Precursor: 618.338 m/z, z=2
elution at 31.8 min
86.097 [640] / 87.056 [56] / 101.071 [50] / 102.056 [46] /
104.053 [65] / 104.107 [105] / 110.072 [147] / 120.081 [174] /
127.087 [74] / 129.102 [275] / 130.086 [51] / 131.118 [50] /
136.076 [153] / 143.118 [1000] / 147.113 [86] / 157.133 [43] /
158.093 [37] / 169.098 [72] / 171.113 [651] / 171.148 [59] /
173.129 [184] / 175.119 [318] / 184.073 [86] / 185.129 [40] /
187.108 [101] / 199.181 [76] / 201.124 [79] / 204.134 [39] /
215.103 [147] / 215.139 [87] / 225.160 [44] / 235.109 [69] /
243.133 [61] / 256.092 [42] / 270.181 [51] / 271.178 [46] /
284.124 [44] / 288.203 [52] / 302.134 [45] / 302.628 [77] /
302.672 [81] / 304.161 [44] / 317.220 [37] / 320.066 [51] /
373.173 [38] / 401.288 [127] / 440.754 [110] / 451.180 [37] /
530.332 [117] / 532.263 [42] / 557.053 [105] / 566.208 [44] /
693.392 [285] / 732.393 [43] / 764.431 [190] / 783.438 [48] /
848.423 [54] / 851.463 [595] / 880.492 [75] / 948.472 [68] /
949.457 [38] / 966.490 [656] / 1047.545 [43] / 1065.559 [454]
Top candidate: AVVDSAYEIIR
Certainty: firm, 99%
Not ruled out: none
Formula: C55H90N14O18 | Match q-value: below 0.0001 | Residues the ladder does not order: A1-V2
Ion assignments: 175.12 = y1, 288.20 = y2, 401.29 = y3, 530.33 = y4, 693.39 = y5, 764.43 = y6, 851.46 = y7, 966.49 = y8, 1065.56 = y9, 171.11 = b2, 270.18 = b3, 948.47 = b9, 158.09 = y1-NH3, 271.18 = y2-NH3, 949.46 = y8-NH3, 1047.55 = y9-H2O, 143.12 = a2, 187.11 = internal VD-CO, 215.10 = internal VD, 215.14 = internal EI-CO, 235.11 = internal AY, 243.13 = internal EI, 284.12 = internal VDS-H2O, 302.13 = internal VDS, 373.17 = internal VDSA, 451.18 = internal SAYE, 86.10 = L/I immonium, 102.06 = E immonium, 136.08 = Y immonium

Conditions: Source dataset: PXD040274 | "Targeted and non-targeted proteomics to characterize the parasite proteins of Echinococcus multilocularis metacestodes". Sample species: Echinococcus multilocularis. Sample details: material: metacestode vesicle tissue; method: nanoLC C18, Q Exactive, data-dependent label-free. enzyme=trypsin. Fragmentation was carried out by HCD.